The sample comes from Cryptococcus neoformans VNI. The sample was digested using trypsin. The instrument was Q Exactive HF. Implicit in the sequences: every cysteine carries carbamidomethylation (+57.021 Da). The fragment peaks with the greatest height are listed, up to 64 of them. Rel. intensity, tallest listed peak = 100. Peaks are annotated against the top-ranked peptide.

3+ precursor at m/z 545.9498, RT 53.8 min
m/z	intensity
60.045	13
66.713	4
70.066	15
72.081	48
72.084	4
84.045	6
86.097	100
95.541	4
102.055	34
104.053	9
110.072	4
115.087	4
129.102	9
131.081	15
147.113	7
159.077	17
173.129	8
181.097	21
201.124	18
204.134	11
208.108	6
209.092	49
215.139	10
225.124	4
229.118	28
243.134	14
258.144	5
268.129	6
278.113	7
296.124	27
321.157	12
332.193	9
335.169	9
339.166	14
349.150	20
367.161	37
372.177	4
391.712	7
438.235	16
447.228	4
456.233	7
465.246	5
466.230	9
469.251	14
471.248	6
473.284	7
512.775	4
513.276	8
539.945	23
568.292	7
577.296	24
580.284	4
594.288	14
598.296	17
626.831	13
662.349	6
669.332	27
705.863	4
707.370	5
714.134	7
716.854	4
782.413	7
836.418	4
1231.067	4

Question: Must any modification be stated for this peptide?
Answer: No.

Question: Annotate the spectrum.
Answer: [(147.11, "y1+"), (204.13, "y2+"), (332.19, "y3+"), (469.25, "y4+"), (598.30, "y5+"), (669.33, "y6+"), (335.17, "y6++"), (782.41, "y7+"), (391.71, "y7++"), (456.23, "y8++"), (512.78, "y9++"), (577.30, "y10++"), (626.83, "y11++"), (662.35, "y12++"), (705.86, "y13++"), (716.85, "b13++"), (129.10, "y1-H2O+"), (580.28, "y5-H2O+"), (447.23, "y8-H2O++"), (568.29, "y10-H2O++"), (208.11, "b2-H2O+"), (209.09, "b2-NH3+"), (296.12, "b3-NH3+"), (367.16, "b4-NH3+"), (465.25, "b5-H2O+"), (466.23, "b5-NH3+"), (594.29, "b6-H2O+"), (707.37, "b7-H2O+"), (836.42, "b8-H2O+"), (539.95, "precursor-H2O+++"), (131.08, "int SA-CO"), (159.08, "int SA"), (201.12, "int VE-CO"), (215.14, "int EL-CO"), (225.12, "int EL-H2O"), (229.12, "int VE"), (243.13, "int EL"), (258.14, "int SAV"), (372.18, "int ELE"), (471.25, "int VELE"), (60.05, "S immonium"), (70.07, "P immonium"), (72.08, "V immonium"), (84.05, "E-H2O immonium"), (86.10, "L/I immonium"), (102.06, "E immonium"), (110.07, "H immonium")]

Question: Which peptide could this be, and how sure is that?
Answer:
1) QPSAVELEIAEHQGK (confidence 99%)

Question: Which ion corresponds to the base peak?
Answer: The peak at m/z 86.097 is the ion L/I immonium, which here means the immonium ion of leucine or isoleucine.

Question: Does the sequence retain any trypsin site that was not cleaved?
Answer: None.